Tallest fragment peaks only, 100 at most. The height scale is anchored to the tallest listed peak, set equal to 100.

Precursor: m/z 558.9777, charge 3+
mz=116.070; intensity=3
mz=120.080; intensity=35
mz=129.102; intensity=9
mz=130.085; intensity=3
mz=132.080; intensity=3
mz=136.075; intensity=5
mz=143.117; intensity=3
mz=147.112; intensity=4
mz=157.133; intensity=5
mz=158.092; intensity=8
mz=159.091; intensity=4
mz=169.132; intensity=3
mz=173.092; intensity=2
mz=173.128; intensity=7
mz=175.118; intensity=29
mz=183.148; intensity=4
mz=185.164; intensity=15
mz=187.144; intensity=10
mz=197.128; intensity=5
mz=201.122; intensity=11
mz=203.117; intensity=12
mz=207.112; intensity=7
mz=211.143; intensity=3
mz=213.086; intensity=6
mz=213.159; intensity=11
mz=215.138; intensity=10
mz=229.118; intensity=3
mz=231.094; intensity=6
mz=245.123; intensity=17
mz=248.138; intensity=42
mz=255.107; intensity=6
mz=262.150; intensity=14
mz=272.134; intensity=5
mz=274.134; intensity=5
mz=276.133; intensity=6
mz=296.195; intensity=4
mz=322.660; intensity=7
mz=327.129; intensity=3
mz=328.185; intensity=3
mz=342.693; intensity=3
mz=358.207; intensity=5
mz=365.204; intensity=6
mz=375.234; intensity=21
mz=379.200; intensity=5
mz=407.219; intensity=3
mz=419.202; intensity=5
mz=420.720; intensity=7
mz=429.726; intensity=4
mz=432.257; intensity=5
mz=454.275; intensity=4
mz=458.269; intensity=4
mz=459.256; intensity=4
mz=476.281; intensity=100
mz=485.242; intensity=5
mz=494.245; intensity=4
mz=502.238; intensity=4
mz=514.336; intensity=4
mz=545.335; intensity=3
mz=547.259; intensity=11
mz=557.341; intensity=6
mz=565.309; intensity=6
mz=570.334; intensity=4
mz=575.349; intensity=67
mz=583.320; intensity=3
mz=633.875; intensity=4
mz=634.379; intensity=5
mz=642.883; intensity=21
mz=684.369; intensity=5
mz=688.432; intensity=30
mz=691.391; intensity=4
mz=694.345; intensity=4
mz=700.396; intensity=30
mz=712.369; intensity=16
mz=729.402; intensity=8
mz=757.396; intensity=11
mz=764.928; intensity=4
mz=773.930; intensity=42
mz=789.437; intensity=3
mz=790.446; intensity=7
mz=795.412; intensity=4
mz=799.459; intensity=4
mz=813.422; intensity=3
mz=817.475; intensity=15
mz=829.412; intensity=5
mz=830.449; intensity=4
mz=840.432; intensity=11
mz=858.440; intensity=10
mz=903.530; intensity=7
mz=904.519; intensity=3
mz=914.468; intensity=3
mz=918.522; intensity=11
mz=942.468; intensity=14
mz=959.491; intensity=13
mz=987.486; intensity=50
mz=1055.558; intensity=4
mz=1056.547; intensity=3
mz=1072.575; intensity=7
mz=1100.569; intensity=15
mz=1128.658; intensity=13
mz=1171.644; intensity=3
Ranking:
1. [+57.0215]-AFDRPITELVTLSR - 0.85
2. none of these - 0.15
Modified residues: carbamidomethylation on the N-terminus | Elemental formula: C74H123N21O23 | Monoisotopic mass: 1673.9101 Da | Precursor mass error: +0.7 ppm | Share of listed intensity explained: 80% | Backbone bonds with an ion: 13 of 13 | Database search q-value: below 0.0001 | Protein match: Uncharacterized protein (PHATRDRAFT_44488, B7FUA4) | Position in protein: 298-311 | Organism: Phaeodactylum tricornutum | Precursor neutral mass: 1673.911 Da | Order not shown by the fragments: none
Peak annotations: 175.118: y1+; 262.150: y2+; 375.234: y3+; 476.281: y4+; 575.349: y5+; 688.432: y6+; 817.475: y7+; 918.522: y8+; 1128.658: y10+; 642.883: y11++; 700.396: y12++; 773.930: y13++; 276.133: b2+; 547.259: b4+; 274.134: b4++; 322.660: b5++; 757.396: b6+; 379.200: b6++; 858.440: b7+; 429.726: b7++; 987.486: b8+; 494.245: b8++; 1100.569: b9+; 158.092: y1-NH3+; 245.123: y2-NH3+; 358.207: y3-NH3+; 458.269: y4-H2O+; 459.256: y4-NH3+; 557.341: y5-H2O+; 799.459: y7-H2O+; 633.875: y11-H2O++; 691.391: y12-H2O++; 764.928: y13-H2O++; 840.432: b7-H2O+; 420.720: b7-H2O++; 485.242: b8-H2O++; 248.138: a2+; 729.402: a6+; 830.449: a7+; 959.491: a8+; 1072.575: a9+; 173.128: int(VT-CO); 183.148: int(PI-CO); 185.164: int(LV-CO); 187.144: int(IT-CO); 197.128: int(IT-H2O); 201.122: int(VT); 211.143: int(PI); 213.086: int(TE-H2O); 213.159: int(LV); 215.138: int(IT); 231.094: int(TE); 272.134: int(DR); 419.202: int(FDR); 120.080: immonium F; 634.379: y11-H2O++ 13C

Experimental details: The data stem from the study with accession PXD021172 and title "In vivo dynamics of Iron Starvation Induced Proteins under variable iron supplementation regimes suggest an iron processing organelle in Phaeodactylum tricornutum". The sample is from Phaeodactylum tricornutum. Recorded for this sample: material: cells. Proteins were proteolysed with trypsin. Instrument for these spectra: Q Exactive Plus.